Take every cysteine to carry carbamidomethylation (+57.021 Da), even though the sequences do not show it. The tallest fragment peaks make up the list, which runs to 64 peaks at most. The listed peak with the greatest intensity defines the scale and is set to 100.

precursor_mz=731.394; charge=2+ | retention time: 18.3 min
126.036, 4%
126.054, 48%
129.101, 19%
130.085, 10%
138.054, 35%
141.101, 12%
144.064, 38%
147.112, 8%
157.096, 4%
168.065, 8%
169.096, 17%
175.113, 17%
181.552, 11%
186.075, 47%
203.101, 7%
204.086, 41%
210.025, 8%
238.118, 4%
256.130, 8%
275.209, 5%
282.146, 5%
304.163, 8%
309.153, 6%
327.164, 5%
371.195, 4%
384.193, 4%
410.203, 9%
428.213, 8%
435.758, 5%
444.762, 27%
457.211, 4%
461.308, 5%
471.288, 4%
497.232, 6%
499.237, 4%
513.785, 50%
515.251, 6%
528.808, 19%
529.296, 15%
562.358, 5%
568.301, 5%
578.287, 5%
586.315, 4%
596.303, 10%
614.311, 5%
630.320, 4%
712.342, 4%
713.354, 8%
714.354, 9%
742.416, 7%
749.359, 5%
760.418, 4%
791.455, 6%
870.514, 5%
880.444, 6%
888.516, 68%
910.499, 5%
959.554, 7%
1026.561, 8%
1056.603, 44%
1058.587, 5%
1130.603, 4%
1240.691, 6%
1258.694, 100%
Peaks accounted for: 1258.694 = Y0+, 888.516 = y9+, 186.075 = HexNAc-H2O, 1056.603 = y11+, 204.086 = HexNAc, 144.064 = HexNAc fragment, 138.054 = HexNAc fragment, 444.762 = y9++, 528.808 = y11++, 129.101 = y1-H2O+, 169.096 = PA internal, 141.101 = PA-CO internal, 130.085 = y1-NH3+, 428.213 = PGTAT internal, 168.065 = HexNAc-2H2O, 256.130 = PGT internal, 147.112 = y1+, 203.101 = b2+, 959.554 = y10+, 791.455 = y8+, 515.251 = PGTATS internal, 275.209 = y2+, 562.358 = y5+, 327.164 = APGT internal, 461.308 = y4+, 435.758 = y9-H2O++, 282.146 = b3-H2O+, 870.514 = y9-H2O+, 238.118 = PGT-H2O internal, 371.195 = b4+
Top hit: TTPAPGTATSVKK plus O-linked sugar of composition HexNAc1 (+203.079 Da), site not determined 90%

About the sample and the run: The specimen is from Homo sapiens. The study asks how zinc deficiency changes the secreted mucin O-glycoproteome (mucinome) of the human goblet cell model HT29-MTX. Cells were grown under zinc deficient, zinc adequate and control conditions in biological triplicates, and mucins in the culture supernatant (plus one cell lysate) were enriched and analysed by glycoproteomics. Peptides were generated by digestion with trypsin. Which instrument and fragmentation? Orbitrap Eclipse and HCD.